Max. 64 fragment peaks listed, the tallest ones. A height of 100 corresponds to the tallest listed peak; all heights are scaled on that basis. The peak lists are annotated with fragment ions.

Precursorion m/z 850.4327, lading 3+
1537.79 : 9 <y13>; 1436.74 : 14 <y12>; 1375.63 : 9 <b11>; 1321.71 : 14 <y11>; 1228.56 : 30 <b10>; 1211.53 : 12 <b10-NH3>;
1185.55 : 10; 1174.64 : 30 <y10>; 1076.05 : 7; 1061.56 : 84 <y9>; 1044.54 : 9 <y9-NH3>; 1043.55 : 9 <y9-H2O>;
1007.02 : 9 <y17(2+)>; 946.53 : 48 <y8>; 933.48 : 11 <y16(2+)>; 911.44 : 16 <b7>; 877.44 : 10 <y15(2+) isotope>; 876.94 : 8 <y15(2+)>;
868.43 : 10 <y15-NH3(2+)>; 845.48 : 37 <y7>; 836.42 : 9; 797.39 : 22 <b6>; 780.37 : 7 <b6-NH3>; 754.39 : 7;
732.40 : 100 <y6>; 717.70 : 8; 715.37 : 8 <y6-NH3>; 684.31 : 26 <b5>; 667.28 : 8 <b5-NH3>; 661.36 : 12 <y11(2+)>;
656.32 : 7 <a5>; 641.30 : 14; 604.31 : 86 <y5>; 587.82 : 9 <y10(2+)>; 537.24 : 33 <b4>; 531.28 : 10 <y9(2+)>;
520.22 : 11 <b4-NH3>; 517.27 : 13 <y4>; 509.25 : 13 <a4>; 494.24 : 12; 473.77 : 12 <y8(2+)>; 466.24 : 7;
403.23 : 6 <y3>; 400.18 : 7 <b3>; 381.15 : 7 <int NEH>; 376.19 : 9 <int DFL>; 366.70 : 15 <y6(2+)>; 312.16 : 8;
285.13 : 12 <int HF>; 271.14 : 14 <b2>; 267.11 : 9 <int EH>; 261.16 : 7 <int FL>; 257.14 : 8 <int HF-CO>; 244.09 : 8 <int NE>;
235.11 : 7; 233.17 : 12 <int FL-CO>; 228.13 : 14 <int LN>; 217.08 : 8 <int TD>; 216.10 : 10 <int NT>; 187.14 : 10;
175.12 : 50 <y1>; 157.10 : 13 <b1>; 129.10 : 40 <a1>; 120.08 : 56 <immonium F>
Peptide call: [Carbamyl]-LNEHFLNTTDFLDTIKSNLDR
P(correct): 99%
Close rivals: n/a
Modified residues: carbamylation on the N-terminus
Elemental formula: C111H173N31O38
Error: +8.0 ppm
Backbone bonds with an ion: 19 of 20
Source protein: Isocitrate dehydrogenase [NADP], mitochondrial (IDH2, P48735)
Organism: Homo sapiens
Measured neutral mass: 2548.276 Da
Order taken from the database: L19-D20

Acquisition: The biological material was derived from Homo sapiens. Recorded for this sample: clinical group: histologically normal; time: adult; material: natural killer cells; extract: basic reversed-phase peptide fractionation; method: basic reversed-phase fractionation, LTQ Orbitrap Elite; fraction: 13. The proteins had been digested by trypsin. Fragmentation = HCD.